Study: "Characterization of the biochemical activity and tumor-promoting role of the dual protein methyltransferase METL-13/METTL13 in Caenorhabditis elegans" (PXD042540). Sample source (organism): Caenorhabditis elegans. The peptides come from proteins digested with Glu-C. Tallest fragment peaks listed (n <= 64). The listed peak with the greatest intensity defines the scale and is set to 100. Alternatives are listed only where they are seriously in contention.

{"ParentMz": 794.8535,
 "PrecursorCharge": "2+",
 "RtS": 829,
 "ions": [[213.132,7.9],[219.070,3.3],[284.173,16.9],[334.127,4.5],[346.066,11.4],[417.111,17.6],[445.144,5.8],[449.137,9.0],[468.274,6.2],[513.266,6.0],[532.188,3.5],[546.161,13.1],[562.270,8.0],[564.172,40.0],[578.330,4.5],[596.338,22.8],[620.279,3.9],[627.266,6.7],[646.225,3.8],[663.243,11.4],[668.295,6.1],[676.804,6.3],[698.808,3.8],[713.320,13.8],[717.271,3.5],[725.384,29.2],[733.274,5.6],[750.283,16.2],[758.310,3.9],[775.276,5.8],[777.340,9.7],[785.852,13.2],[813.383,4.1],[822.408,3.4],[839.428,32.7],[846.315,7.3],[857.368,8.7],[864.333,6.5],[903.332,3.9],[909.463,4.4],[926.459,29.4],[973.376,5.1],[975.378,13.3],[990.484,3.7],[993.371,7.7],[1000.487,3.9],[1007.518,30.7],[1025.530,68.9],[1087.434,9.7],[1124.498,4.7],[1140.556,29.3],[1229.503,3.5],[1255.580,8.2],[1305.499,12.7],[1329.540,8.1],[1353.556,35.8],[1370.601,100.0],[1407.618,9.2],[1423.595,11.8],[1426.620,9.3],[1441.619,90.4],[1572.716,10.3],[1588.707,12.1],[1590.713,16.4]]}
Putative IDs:
* IVAPSQENSVDDDAE [secure, 99%]
Mods: none | Formula: C64H101N17O30 | Bond coverage: 11 of 14 | Protein match: SRF-dependent transcription regulation-associated protein (C03H5.3, O16657) | Residues the ladder does not order: I1-A3, P4-S5
Fragment annotation: 334.127 is y3; 564.172 is y5; 663.243 is y6; 750.283 is y7; 864.333 is y8; 993.371 is y9; 1305.499 is y12; 468.274 is b5; 596.338 is b6; 725.384 is b7; 839.428 is b8; 926.459 is b9; 1025.530 is b10; 1140.556 is b11; 1255.580 is b12; 1370.601 is b13; 1441.619 is b14; 546.161 is y5-H2O; 846.315 is y8-H2O; 578.330 is b6-H2O; 822.408 is b8-NH3; 1007.518 is b10-H2O; 1353.556 is b13-NH3; 785.852 is p-H2O++; 1588.707 is p